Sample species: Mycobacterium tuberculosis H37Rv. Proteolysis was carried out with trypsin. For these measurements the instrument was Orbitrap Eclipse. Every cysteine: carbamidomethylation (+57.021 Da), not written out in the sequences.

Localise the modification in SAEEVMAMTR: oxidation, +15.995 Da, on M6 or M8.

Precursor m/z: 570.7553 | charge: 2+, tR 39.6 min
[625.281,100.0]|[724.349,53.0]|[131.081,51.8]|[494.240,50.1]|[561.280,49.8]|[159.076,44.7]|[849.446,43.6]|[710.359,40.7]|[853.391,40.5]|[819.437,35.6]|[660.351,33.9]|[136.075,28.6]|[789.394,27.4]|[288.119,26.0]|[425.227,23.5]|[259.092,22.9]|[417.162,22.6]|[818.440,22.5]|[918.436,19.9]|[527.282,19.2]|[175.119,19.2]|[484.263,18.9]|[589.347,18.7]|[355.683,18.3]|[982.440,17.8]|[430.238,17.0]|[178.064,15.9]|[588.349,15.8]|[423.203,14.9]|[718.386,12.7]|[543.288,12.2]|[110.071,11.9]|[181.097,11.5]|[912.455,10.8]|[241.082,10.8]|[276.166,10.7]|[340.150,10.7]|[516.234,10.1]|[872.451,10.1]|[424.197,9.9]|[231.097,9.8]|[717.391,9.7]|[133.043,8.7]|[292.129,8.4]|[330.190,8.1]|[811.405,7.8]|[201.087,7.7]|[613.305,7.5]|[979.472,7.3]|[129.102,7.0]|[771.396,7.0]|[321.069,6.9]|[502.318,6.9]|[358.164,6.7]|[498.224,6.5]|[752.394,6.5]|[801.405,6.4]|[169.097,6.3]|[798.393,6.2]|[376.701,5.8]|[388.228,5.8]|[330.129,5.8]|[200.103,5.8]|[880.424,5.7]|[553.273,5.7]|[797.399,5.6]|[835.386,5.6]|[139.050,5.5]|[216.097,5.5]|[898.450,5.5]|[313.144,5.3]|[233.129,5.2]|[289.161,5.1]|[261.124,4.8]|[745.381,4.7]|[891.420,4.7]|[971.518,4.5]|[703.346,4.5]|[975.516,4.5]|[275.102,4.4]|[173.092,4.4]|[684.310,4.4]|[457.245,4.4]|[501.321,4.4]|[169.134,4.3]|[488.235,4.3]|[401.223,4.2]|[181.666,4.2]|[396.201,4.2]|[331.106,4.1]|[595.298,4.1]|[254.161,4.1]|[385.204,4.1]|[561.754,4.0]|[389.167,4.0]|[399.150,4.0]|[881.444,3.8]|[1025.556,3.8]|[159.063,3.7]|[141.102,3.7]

M8 accounts for y3 at 423.203 and y4 at 494.240, which M6 cannot do. The position is M8, as in SAEEVMAM(+15.99)TR.

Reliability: firm, 99%
Matched peaks:
131.08 a2
159.08 b2
175.12 y1
276.17 y2
288.12 b3
313.14 y5++
330.13 AEE internal
340.15 EEV-H2O internal
358.16 EEV internal
389.17 a4
399.15 b4-H2O
417.16 b4
423.20 y3
430.24 y4-CH4SO
488.24 a5
494.24 y4
498.22 b5-H2O
516.23 b5
561.28 y5-CH4SO
561.75 p-H2O++
625.28 y5
660.35 y6-CH4SO
724.35 y6
789.39 y7-CH4SO
835.39 y7-H2O
853.39 y7
918.44 y8-CH4SO
982.44 y8
Further peaks fit a co-eluting peptide: SAGAHPYLTTPEHTAR (3+), giving b3 216.10, b5 424.20, y4 484.26, y5 613.31, b7 684.31, y6 710.36, b8 797.40, y7 811.41, y8 912.46